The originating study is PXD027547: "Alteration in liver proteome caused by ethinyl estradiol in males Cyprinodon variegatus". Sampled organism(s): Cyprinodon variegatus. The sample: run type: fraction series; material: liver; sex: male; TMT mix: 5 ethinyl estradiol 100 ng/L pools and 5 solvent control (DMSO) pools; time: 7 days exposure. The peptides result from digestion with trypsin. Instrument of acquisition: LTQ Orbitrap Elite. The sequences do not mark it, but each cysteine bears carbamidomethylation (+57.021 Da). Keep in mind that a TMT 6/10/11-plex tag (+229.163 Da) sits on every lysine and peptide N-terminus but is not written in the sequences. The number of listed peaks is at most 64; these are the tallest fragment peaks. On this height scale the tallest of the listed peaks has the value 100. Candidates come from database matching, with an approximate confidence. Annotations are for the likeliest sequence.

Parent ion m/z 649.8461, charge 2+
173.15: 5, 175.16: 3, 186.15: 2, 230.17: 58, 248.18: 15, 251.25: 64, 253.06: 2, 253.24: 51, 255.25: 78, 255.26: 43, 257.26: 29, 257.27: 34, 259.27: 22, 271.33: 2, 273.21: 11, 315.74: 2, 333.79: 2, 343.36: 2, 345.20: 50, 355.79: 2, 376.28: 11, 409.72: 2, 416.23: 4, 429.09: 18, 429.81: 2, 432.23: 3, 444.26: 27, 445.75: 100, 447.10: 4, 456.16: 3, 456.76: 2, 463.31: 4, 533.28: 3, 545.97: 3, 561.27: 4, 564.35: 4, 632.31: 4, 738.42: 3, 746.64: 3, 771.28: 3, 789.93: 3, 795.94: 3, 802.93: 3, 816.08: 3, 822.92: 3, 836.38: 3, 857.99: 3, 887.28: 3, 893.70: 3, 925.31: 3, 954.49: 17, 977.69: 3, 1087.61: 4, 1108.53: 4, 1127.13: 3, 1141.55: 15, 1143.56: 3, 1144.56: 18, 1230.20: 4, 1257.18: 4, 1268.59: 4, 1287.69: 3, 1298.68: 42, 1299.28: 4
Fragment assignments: 230.17 (intact tag), 345.20 (b1+), 376.28 (y1+), 432.23 (b2+), 463.31 (y2+), 533.28 (a3+), 561.27 (b3+), 564.35 (y3+), 738.42 (y5+), 836.38 (b6+), 954.49 (y7+), 1298.68 (parent+)
Peptide matches: {"N[Deamidated]SESSTSK": "fair, 75%"}
Measured neutral mass: 1297.678 Da